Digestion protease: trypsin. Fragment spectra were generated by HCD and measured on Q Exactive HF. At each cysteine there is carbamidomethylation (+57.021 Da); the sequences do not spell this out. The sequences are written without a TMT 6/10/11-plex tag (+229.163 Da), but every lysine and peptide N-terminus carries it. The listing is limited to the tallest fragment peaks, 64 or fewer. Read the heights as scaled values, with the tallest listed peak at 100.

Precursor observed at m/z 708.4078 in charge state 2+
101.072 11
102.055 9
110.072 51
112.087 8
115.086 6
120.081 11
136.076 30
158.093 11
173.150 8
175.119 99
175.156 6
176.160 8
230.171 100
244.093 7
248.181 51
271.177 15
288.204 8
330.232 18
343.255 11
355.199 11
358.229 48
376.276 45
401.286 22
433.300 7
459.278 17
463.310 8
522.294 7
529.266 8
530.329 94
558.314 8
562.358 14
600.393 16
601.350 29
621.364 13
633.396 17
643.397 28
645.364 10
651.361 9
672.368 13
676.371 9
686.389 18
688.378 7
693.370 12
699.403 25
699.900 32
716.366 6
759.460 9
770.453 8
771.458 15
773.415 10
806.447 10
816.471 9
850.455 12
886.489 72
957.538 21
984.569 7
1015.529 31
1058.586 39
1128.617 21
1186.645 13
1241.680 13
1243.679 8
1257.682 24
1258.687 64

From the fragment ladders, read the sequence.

Given a precursor m/z of 708.4078 and a charge of 2+, the neutral mass equals 1414.801 Da.

y series, C-terminal end first, starting from the mass of water plus a proton (19.018):
y1 175.119: +156.101 = R
y2 288.204: +113.085 = L/I
y3 401.286: +113.082 = L/I
y4 530.329: +129.043 = E
y5 645.364: +115.035 = D
y6 773.415: +128.051 = Q
y8 957.538: +184.123 = a mass that would fit A + L/I
y9 1058.586: +101.048 = T
Last y -> MH+ (whole peptide): 357.22 = Q with the terminal +229.16

b-ion series, N-terminus onward, starting at 1.007 (a proton):
b1 358.229: +357.222 = Q with the terminal +229.16
b2 459.278: +101.049 = T
b4 643.397: +184.119 = a mass that would fit A + L/I
b5 771.458: +128.061 = Q
b6 886.489: +115.031 = D
b7 1015.529: +129.040 = E
b8 1128.617: +113.088 = L/I
What remains between the final b ion and the whole peptide (MH+, less water)? 269.18 = a mass that would fit L/I + R

What the steps support is QT[gap 184.119]QDELLR; they leave the rest open. L = Leu or Ile.

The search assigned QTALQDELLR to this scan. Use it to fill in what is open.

The gap of 184.119 is AL, calculated 184.121.
The peptide's calculated mass is 1414.798 Da.

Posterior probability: 99%
Interpreted peaks:
imm(Q): 101.07
imm(E): 102.06
imm(R-NH3): 112.09
y1-NH3: 158.09
y1: 175.12
tag ion: 230.17
int. QD: 244.09
y2-NH3: 271.18
y2: 288.20
a1: 330.23
b1: 358.23
y3: 401.29
b2: 459.28
y4: 530.33
b4: 643.40
y5: 645.36
p-H2O²⁺: 699.40
p-NH3²⁺: 699.90
b5: 771.46
y6: 773.42
b6: 886.49
y8: 957.54
b7: 1015.53
y9: 1058.59
b8: 1128.62